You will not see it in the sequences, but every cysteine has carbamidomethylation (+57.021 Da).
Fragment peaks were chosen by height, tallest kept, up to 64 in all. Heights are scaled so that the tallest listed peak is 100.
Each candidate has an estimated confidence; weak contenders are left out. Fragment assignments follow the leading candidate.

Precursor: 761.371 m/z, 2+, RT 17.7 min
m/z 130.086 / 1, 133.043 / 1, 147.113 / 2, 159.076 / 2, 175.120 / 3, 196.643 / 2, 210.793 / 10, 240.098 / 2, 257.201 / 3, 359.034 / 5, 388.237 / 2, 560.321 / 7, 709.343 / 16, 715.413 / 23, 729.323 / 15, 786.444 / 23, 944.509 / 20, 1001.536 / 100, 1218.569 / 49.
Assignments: 175.12 = y1, 715.41 = y6, 786.44 = y7, 944.51 = y9, 1001.54 = y10, 1218.57 = y12, 159.08 = internal TG, 133.04 = imm. C(cam)
Peptide: TTTGCGSAAGLQELR
Assignment confidence: high, 90%
Modified residues: only the fixed ones | Share of listed intensity explained: 78% | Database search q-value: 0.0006 | Precursor neutral mass: 1520.727 Da | Order not shown by the fragments: G4-C5, S7-A8, G10-L14

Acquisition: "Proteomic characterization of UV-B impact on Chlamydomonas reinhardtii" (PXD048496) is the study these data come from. The sample derives from Chlamydomonas reinhardtii. Recorded for this sample: material: cells, membrane-enriched pellet; treatment: control (UV-B blocked); time: 16 h; medium: High Salt Medium. The digesting enzyme was trypsin. The instrument in this experiment was Q Exactive HF.